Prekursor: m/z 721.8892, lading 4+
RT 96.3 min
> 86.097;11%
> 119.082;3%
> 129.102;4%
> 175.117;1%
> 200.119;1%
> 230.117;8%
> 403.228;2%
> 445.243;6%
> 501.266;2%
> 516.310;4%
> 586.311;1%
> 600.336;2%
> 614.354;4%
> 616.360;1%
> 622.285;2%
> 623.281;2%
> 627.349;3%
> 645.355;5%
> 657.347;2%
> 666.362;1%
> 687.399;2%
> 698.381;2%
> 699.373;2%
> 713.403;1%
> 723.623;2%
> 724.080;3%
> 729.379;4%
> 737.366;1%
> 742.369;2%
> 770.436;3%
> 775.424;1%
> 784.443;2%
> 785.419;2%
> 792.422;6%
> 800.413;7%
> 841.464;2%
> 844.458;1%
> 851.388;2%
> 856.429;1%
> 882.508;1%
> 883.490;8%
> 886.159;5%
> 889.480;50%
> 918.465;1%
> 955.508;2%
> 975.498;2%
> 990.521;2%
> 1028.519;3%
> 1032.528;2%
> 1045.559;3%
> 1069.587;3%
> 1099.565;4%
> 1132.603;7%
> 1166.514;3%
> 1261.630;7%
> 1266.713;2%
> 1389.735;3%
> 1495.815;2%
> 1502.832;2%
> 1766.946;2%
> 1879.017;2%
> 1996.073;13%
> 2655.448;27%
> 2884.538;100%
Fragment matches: y1 = 175.117 | y3 = 403.228 | y4 = 516.310 | y5 = 645.355 | y6 = 792.422 | y7 = 889.480 | y7 2+ = 445.243 | y9 = 1045.559 | y10 = 1132.603 | y11 = 1261.630 | y12 = 1389.735 | y13 = 1502.832 | y25 = 2655.448 | b2 = 230.117 | b9 = 856.429 | b15 = 1495.815 | b20 = 1996.073 | b21 3+ = 698.381 | y5-H2O = 627.349 | b19-H2O = 1879.017 | prec = 2884.538 | int PFELL = 600.336 | imm L/I = 86.097
Proposed peptides:
1. TQAQLDGAAKDIAVLKESGVPFELLDR, probability 99%
Elemental formula: C127H210N34O42; Calculated mass: 2883.5342 Da; Matched intensity: 72%; Bonds covered: 13 of 26; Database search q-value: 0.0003; Observed mass: 2883.528 Da

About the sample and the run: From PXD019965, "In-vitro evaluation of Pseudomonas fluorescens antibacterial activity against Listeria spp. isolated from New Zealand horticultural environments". Sample from Pseudomonas fluorescens. Conditions of this sample: material: cells; medium: BHI broth; time: 24 h growth; extract: whole-cell lysate, tryptic digest. Protease for the digest: trypsin. Data were collected on TripleTOF 6600.